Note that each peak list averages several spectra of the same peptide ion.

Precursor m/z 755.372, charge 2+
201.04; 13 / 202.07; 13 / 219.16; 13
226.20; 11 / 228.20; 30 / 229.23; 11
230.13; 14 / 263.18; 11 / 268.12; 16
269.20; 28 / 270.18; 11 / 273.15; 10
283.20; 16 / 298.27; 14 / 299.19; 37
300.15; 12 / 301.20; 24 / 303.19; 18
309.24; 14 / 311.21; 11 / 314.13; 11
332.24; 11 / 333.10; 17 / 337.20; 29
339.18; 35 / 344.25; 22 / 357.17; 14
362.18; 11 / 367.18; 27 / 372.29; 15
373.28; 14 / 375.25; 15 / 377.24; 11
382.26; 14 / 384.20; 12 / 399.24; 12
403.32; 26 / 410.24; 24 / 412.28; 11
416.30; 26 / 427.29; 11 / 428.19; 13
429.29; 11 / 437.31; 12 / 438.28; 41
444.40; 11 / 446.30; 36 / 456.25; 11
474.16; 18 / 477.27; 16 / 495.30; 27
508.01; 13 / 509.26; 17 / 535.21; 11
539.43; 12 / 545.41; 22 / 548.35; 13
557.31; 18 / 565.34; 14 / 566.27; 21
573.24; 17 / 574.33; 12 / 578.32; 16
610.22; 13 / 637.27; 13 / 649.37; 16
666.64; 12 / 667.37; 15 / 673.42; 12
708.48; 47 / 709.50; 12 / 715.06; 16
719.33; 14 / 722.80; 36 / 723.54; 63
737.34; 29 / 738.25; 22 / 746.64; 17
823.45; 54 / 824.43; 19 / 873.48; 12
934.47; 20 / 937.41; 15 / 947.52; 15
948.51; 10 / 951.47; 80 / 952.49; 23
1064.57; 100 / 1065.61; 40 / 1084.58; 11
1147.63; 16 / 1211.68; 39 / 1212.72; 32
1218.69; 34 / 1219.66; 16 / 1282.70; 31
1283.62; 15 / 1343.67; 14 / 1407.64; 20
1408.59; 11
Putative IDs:
1) INAM[+15.9949]LQDYELQR, probability 99%
PTMs: oxidation on M4 | Elemental formula: C64H104N18O22S | Calculated mass: 1508.7293 Da | Intensity explained: 37%
Interpreted peaks: 1064.57 y8 | 951.47 y7 | 823.45 y6 | 708.48 y5 | 1065.61 y8 isotope | 1211.68 y9 | 299.19 b3 | 446.30 b4 | 1212.72 y9 isotope | 1282.70 y10 | 228.20 b2 | 416.30 y3 | 952.49 y7 isotope | 545.41 y4 | 934.47 y7-17 | 824.43 y6 isotope | 303.19 y2 | 746.64 p-18^2 | 947.52 b8-18 | 1283.62 y10 isotope | 428.19 b4-18 | 709.50 y5 isotope | 399.24 y3-17 | 412.28 y6^2

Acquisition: The origin of the sample is Escherichia coli. The method of fragmentation was HCD. Fragment masses are of low resolution, good to about 0.5 m/z.